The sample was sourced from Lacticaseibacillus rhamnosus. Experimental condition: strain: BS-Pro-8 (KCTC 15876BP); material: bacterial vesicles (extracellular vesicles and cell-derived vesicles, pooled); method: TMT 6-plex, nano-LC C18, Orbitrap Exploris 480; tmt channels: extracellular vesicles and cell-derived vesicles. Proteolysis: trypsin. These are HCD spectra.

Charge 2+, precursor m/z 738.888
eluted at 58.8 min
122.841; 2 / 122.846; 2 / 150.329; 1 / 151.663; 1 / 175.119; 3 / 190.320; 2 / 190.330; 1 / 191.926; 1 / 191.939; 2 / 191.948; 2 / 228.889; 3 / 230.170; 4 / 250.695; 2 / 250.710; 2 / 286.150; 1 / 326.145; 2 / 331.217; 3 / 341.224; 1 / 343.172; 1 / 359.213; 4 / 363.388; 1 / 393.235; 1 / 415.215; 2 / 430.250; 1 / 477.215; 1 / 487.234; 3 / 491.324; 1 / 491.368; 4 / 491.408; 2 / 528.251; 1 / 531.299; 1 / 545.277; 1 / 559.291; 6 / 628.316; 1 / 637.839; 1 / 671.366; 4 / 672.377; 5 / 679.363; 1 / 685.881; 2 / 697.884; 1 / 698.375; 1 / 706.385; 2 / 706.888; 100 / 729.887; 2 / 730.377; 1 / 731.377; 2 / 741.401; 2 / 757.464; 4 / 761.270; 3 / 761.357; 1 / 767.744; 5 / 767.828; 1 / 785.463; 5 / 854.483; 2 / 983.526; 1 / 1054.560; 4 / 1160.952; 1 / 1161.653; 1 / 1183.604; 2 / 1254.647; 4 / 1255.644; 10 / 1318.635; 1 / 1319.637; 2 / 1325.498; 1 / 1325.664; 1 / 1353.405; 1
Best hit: (+229.16)-EAEIIM(+15.99)NAGQR
Estimated confidence: 90%
Mods: a TMT 6/10/11-plex tag on the N-terminus and oxidation on M6
Formula: C58[13C]4H106N17[15N]O21S
Matched intensity: 63%
Protein: Protein translocase subunit SecA (secA, A0AAP8J252)
Position in protein: 467-477
Taxon: Lacticaseibacillus rhamnosus
Measured neutral mass: 1475.761 Da
What each peak is: 175.119 y1 +R; 545.277 y5; 359.213 b1 +(+229.16)-E; 430.250 b2 +A; 559.291 b3 +E; 672.377 b4 +I; 785.463 b5 +I; 286.150 y2-NH3; 343.172 y3-NH3; 528.251 y5-NH3; 628.316 y6-CH4SO; 741.401 y7-CH4SO; 854.483 y8-CH4SO; 983.526 y9-CH4SO; 1054.560 y10-CH4SO; 331.217 a1; 531.299 a3; 757.464 a5; 706.888 precursor-CH4SO^2+; 729.887 precursor-H2O^2+; 730.377 precursor-NH3^2+; 230.170 tag ion